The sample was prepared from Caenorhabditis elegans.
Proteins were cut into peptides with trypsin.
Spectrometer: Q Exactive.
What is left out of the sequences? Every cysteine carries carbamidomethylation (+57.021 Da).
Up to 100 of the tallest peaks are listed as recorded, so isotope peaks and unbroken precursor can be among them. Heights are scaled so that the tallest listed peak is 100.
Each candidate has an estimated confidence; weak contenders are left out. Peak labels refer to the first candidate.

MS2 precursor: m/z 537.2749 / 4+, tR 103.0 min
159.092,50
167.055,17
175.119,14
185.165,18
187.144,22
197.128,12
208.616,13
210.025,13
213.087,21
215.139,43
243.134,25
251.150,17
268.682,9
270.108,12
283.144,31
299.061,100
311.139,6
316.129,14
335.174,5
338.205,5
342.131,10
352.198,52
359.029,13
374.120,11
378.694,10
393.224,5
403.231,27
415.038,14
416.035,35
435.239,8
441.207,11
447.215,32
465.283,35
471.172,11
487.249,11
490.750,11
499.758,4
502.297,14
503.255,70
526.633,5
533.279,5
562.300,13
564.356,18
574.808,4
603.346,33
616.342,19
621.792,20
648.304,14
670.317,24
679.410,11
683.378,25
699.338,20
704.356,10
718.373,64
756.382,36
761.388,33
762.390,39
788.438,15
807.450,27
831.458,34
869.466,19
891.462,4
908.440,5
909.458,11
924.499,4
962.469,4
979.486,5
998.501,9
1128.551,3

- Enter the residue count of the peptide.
  The peptide is 19 residues long.

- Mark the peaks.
  y3 +GMK (335.174), y5 +IN (562.300), y7 +GH (756.382), y7 2+ (378.694), y8 +I (869.466), y8 2+ (435.239), y9 +E (998.501), y9 2+ (499.758), y11 2+ +DE (621.792), y12 2+ +P (670.317), y12 3+ (447.215), b2 +TI (215.139), b3 +H (352.198), b4 +I (465.283), b5 +V (564.356), b7 +WG (807.450), y9-H2O 2+ (490.750), b2-H2O (197.128), a2 (187.144), int(GPD) (270.108), int(PDE) (342.131), int(DEE) (374.120), int(PDEE) (471.172), immonium W (159.092)

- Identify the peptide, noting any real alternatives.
  TIHIVWGPDEEIGHINGMK, 0.99